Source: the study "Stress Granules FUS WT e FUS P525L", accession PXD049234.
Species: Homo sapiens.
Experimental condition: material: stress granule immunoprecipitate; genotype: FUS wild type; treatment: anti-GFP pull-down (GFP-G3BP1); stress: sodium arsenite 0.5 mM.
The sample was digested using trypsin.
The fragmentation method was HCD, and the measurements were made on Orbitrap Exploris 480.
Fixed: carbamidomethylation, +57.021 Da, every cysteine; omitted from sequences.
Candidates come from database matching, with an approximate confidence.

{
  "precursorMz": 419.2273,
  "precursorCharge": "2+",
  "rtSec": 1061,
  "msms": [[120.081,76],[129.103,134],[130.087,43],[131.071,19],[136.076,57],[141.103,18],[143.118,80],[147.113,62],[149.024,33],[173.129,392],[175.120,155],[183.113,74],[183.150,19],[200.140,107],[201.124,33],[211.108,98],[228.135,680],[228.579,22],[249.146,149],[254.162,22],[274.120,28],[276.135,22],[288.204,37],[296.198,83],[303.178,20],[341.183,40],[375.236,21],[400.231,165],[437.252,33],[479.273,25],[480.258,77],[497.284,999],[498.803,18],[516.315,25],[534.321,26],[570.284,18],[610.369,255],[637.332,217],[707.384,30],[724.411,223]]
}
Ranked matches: no reliable match